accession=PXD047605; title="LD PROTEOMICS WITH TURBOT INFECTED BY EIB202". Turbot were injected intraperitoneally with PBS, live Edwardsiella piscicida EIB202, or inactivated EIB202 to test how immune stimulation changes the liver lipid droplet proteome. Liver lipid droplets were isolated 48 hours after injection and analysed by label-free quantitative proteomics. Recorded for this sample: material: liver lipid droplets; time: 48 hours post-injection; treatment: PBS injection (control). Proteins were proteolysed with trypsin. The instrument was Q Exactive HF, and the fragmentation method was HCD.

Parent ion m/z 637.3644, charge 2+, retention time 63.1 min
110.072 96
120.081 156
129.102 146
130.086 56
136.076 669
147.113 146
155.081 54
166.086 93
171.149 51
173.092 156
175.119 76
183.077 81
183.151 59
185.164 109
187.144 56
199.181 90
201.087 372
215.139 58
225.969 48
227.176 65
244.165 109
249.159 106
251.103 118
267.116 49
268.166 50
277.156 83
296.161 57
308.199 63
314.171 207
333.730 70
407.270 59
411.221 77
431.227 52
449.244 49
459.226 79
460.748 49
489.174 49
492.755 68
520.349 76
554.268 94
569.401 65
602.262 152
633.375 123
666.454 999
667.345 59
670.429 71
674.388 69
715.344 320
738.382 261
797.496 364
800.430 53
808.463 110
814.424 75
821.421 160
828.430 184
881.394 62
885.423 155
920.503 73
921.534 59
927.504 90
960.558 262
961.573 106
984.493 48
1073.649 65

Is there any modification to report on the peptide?
Nope.

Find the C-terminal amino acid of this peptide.
Lysine, written K.

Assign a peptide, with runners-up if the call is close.
1. EALYMPPIVIK, 0.99

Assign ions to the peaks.
129.102: y1-H2O
130.086: y1-NH3
136.076: imm Y
147.113: y1
173.092: a2
183.077: b2-H2O
201.087: b2
249.159: internal-LY-CO
277.156: internal-LY
296.161: b3-H2O
308.199: internal-PPI
314.171: b3
333.730: y6 2+
459.226: b4-H2O
520.349: internal-PPIVI
569.401: y5
666.454: y6
797.496: y7
960.558: y8
1073.649: y9

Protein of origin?
Dysferlin, limb girdle muscular dystrophy 2B (autosomal recessive) (DYSF, A0A8D3DRZ6), residues 1414 to 1424; it is shared, with other genes numbering 1.